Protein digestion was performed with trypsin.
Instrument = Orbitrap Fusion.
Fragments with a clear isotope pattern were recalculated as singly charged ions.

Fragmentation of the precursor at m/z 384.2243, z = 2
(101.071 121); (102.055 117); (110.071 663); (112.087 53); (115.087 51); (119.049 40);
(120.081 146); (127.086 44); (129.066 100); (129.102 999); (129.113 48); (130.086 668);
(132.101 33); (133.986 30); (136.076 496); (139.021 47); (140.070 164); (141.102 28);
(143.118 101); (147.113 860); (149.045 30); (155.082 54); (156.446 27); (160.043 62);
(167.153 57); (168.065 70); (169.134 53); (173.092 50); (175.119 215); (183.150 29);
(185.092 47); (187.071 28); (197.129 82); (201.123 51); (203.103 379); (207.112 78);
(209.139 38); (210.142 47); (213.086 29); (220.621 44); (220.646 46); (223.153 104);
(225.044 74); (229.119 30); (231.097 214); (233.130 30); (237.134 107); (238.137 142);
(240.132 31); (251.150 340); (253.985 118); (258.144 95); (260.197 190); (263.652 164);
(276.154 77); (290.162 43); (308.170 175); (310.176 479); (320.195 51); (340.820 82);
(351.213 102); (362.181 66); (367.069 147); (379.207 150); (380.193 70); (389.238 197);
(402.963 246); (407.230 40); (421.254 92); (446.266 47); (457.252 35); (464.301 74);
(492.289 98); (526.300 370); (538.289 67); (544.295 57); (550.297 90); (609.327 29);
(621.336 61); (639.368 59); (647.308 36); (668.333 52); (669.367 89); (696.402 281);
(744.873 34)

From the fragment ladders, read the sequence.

Neutral precursor mass: 766.434 Da, from m/z 384.2243 at charge 2+.

From a start of water plus a proton (19.018), the y ions read from the C-terminal end:
y1 147.113: +128.095 = K
y2 276.154: +129.041 = E
y3 389.238: +113.084 = L/I
y4 526.300: +137.062 = H
y6 696.402: +170.102 = tentatively A + V, or G + L/I, order unknown
Interval from the last y ion to the full peptide (MH+): 71.04 = A

b ions, from the N-terminus, starting at a proton (1.007):
b? 129.066: +128.059 = tentatively Q, or A + G, order unknown
b? 379.207: +250.141 = tentatively H + L/I, order unknown
b? 492.289: +113.082 = L/I
b? 621.336: +129.047 = E
Remaining mass between the last b ion and MH+ - H2O: 128.09 = K

Between the cleavages of b 129.066 and y 696.402, by the precursor mass: 57.02 = G
Between the cleavages of b 129.066 and y 526.300, by the precursor mass: 113.08 = L/I

Matched peptide: AGLHLEK. Calculated mass: 766.434 Da. These steps cannot tell L from I.

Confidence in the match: very strong
Marked peaks: 101.07: a2; 102.06: Imm-E; 110.07: Imm-H; 129.07: b2; 129.10: y1-H2O; 130.09: y1-NH3; 147.11: y1; 258.14: y2-H2O; 263.65: y4 2+; 276.15: y2; 308.17: int GLH; 320.20: y5 2+; 351.21: a4; 362.18: int HLE-H2O; 379.21: b4; 380.19: int HLE; 389.24: y3; 421.25: int GLHL; 464.30: a5; 492.29: b5; 526.30: y4; 621.34: b6; 696.40: y6